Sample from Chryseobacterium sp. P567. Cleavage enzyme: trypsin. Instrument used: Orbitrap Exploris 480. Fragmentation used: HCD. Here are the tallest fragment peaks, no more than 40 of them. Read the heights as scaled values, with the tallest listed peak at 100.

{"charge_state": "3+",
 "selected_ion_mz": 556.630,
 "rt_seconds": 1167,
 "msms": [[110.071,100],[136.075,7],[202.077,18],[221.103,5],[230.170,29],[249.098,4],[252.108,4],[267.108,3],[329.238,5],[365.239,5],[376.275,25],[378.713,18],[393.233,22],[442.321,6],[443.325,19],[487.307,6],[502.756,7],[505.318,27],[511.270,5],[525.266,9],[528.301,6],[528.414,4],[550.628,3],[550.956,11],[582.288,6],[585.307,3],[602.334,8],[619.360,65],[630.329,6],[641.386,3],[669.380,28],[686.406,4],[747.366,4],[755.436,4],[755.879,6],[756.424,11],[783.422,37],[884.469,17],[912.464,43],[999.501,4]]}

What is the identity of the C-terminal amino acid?
K (lysine).

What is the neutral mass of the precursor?
The value is 1666.868 Da, the product of (m/z − 1.00728) and 3.

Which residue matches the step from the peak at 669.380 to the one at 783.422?
The gap comes to 114.042. The residue that fits is asparagine (N), residue mass 114.043.

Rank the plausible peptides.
{"[+229.1629]-YYINEHNEK[+229.1629]": "99%"}

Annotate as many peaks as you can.
m/z 110.07: imm(H)
m/z 136.08: imm(Y)
m/z 230.17: cleaved tag
m/z 249.10: internal EH-H2O
m/z 252.11: internal HN
m/z 267.11: internal EH
m/z 365.24: a1+
m/z 376.28: y1+
m/z 378.71: y4++
m/z 393.23: b1+
m/z 487.31: y2-H2O+
m/z 505.32: y2+
m/z 525.27: b6++
m/z 528.30: a2+
m/z 550.63: parent-H2O+++
m/z 550.96: parent-NH3+++
m/z 582.29: b7++
m/z 602.33: y3-NH3+
m/z 619.36: y3+
m/z 641.39: a3+
m/z 669.38: b3+
m/z 756.42: y4+
m/z 783.42: b4+
m/z 884.47: a5+
m/z 912.46: b5+
m/z 999.50: y6+

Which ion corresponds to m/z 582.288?
m/z 582.288 is b7++: the first 7 residues (YYINEHN), charge 2+.

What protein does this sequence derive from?
TIGR02452 family protein (EU348_19295, A0A411DU71, Chryseobacterium indologenes), residues 26 to 34.